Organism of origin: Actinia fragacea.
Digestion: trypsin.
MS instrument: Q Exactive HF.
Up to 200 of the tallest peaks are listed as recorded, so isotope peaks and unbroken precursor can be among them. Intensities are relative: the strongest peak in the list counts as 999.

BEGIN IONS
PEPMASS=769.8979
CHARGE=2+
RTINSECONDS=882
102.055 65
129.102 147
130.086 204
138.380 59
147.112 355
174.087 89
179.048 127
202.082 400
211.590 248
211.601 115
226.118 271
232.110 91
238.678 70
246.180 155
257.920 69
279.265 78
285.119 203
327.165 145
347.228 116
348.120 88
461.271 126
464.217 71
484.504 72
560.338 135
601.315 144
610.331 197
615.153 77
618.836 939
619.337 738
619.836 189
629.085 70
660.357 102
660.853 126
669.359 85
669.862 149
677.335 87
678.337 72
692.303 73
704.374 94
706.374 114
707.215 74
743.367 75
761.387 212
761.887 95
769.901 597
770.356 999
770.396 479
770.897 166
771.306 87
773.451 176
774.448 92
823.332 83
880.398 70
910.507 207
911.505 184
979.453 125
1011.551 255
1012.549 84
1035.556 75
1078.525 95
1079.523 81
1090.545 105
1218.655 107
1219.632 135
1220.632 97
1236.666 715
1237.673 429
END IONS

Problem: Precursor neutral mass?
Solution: Neutral mass: 1537.781 Da; formula: (m/z − 1.00728) × 2.

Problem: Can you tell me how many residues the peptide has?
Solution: Its length is 14 residues.

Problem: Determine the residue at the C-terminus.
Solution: Lysine (K).

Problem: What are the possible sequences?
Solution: NSTPQTHNVVNTVK
Probability correct: 99%
Lower-ranked matches: nothing close

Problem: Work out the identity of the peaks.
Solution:
  147.112 y1
  246.180 y2
  347.228 y3
  461.271 y4
  560.338 y5
  773.451 y7
  910.507 y8
  1011.551 y9
  1236.666 y11
  618.836 y11²⁺
  669.359 y12²⁺
  202.082 b2
  979.453 b9
  1078.525 b10
  129.102 y1-H2O
  130.086 y1-NH3
  1218.655 y11-H2O
  1219.632 y11-NH3
  660.357 y12-H2O²⁺
  660.853 y12-NH3²⁺
  285.119 b3-H2O
  174.087 a2
  761.387 p-NH3²⁺
  769.901 p²⁺
  226.118 int. PQ
  327.165 int. TPQ
  677.335 int. PQTHNV
  619.337 y11²⁺ M+1
  619.836 y11²⁺ M+2
  678.337 int. PQTHNV M+1
  761.887 p-NH3²⁺ M+1
  770.396 p²⁺ M+1
  770.897 p²⁺ M+2
  774.448 y7 M+1
  911.505 y8 M+1
  1012.549 y9 M+1
  1079.523 b10 M+1
  1220.632 y11-NH3 M+1
  1237.673 y11 M+1

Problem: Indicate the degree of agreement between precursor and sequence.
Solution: From the calculated m/z, 769.8997, an error of -2.4 ppm follows.

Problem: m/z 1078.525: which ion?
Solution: m/z 1078.525: b10, the first 10 residues (NSTPQTHNVV), charge 1+.

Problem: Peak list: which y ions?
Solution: y1, y2, y3, y4, y5, y7, y8, y9, y11 and y12.